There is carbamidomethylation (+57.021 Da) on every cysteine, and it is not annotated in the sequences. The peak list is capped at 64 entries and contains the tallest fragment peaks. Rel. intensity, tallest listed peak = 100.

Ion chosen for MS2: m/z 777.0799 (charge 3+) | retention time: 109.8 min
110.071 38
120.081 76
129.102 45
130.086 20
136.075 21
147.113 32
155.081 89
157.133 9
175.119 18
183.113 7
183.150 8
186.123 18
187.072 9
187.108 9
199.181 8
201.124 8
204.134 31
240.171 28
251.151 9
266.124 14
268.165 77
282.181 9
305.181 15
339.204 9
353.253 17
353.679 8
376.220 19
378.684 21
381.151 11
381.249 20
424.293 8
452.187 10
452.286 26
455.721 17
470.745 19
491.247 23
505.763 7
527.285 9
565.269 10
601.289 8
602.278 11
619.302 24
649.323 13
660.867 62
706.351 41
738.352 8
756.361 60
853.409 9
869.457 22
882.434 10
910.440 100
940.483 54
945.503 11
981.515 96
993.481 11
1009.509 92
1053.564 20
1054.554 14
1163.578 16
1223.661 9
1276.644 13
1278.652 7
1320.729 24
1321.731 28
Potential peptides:
#1 RTYVEGFGVPGLIAIHQDATGK | high
PTMs: none | Formula: C105H165N29O31 | Precursor error: -2.0 ppm | Share of listed intensity explained: 88% | Bond coverage: 17 of 21 | Order not shown by the fragments: R1-E5
Explained peaks:
147.113 → y1
204.134 → y2
305.181 → y3
376.220 → y4
491.247 → y5
619.302 → y6
756.361 → y7
378.684 → y7++
869.457 → y8
940.483 → y9
470.745 → y9++
1053.564 → y10
527.285 → y10++
1223.661 → y12
1320.729 → y13
660.867 → y13++
649.323 → b5
706.351 → b6
353.679 → b6++
853.409 → b7
910.440 → b8
455.721 → b8++
1009.509 → b9
1163.578 → b11
129.102 → y1-H2O
130.086 → y1-NH3
186.123 → y2-H2O
187.108 → y2-NH3
601.289 → y6-H2O
602.278 → y6-NH3
738.352 → y7-H2O
1054.554 → b20-H2O++
981.515 → a9
155.081 → internal-PG
187.072 → internal-EG
251.151 → internal-IH
266.124 → internal-HQ
268.165 → internal-PGL
381.151 → internal-HQD
381.249 → internal-PGLI
452.187 → internal-HQDA
452.286 → internal-PGLIA
110.071 → immonium H
120.081 → immonium F
136.075 → immonium Y
1321.731 → y13 iso1

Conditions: The digest was prepared with trypsin. Instrument = Q Exactive; fragmentation = HCD.